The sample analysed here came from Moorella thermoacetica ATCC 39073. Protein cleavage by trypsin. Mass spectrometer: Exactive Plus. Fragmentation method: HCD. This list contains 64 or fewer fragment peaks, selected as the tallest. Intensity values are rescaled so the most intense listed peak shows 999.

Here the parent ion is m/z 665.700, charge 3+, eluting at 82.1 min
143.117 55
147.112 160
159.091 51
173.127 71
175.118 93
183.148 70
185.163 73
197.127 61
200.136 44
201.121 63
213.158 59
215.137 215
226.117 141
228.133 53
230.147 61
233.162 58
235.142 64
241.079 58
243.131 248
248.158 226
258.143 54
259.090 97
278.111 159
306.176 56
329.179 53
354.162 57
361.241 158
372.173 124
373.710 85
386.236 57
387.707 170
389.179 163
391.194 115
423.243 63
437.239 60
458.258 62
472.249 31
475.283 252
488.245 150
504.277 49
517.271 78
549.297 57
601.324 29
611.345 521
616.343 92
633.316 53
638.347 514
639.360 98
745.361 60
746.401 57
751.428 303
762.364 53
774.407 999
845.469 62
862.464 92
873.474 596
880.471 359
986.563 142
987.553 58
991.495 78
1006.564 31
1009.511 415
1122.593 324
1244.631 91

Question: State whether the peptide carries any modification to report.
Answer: No modifications to list.

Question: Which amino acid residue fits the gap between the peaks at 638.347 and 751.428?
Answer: It works out to 113.081, which fits leucine or isoleucine (L/I) (residue mass 113.084).

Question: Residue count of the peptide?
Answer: Residues: 17.

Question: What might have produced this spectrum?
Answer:
1. SGLKPQYVLEELYNLTK: 99%

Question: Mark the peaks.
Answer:
147.112 → y1
248.158 → y2
361.241 → y3
475.283 → y4
638.347 → y5
751.428 → y6
880.471 → y7
1009.511 → y8
1122.593 → y9
258.143 → b3
386.236 → b4
611.345 → b6
306.176 → b6^2
774.407 → b7
387.707 → b7^2
873.474 → b8
437.239 → b8^2
986.563 → b9
1244.631 → b11
458.258 → y4-17
862.464 → y7-18
991.495 → y8-18
549.297 → b10-18^2
230.147 → a3
185.163 → int(VL-28)
197.127 → int(LT-18)
200.136 → int(NL-28)
213.158 → int(VL)
215.137 → int(LT)
226.117 → int(PQ)
228.133 → int(NL)
241.079 → int(EE-18)
243.131 → int(LE)
259.090 → int(EE)
278.111 → int(YN)
329.179 → int(NLT)
354.162 → int(LEE-18)
372.173 → int(LEE)
389.179 → int(PQY)
391.194 → int(QYV)
488.245 → int(PQYV)
504.277 → int(QYVL)
517.271 → int(KPQY)
601.324 → int(PQYVL)

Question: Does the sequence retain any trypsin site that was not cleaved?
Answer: No missed sites.

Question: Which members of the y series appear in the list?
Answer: y1, y2, y3, y4, y5, y6, y7, y8 and y9.